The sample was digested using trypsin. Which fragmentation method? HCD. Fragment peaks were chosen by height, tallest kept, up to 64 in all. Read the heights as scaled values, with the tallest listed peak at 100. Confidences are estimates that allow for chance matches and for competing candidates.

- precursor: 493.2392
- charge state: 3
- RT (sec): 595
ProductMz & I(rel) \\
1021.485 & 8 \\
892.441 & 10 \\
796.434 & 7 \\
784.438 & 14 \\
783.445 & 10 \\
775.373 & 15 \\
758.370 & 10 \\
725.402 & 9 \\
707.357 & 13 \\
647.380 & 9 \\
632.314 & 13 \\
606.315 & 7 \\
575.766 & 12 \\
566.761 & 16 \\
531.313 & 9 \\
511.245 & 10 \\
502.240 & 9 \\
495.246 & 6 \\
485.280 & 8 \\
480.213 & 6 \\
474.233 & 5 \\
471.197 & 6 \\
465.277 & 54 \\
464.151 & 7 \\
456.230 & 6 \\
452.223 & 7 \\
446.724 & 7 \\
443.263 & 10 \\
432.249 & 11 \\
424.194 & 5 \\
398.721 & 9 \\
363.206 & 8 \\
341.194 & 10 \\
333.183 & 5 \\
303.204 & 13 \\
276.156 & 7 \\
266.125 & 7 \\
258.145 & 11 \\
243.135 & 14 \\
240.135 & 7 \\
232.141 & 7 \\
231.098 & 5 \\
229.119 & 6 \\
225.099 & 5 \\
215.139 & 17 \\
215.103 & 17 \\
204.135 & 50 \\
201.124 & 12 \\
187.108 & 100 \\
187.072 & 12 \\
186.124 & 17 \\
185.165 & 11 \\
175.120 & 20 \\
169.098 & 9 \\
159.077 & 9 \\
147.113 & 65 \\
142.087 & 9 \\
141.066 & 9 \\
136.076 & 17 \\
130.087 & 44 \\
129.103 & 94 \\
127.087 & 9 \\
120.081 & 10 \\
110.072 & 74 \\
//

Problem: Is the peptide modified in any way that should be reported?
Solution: The answer is no.

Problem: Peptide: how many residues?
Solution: It has 13 residues.

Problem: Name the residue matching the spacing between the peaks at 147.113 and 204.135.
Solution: The gap is 57.022, which matches glycine (G), residue mass 57.021.

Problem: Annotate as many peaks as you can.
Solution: y1 +K (147.113); y2 +G (204.135); y3 +H (341.194); y5 +HQ (606.315); y6 +T (707.357); y8 +GQ (892.441); y8++ (446.724); y9 +E (1021.485); y9++ (511.245); y10++ +E (575.766); y11++ +I (632.314); b2 +DV (215.103); y1-H2O (129.103); y1-NH3 (130.087); y2-H2O (186.124); y4-NH3 (452.223); y9-H2O++ (502.240); y10-H2O++ (566.761); a2 (187.108); int EG-CO (159.077); int EG (187.072); int IE-CO (215.139); int IE (243.135); int HQ (266.125); int GQTH (424.194); imm. H (110.072)

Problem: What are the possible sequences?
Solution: DVIEEGQTHQHGK
Confidence: 99%
Lower-ranked matches: none found

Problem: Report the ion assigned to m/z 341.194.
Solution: At m/z 341.194 the ion is y3, which denotes the last 3 residues (HGK), charge 1+.

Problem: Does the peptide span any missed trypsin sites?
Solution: The peptide contains none.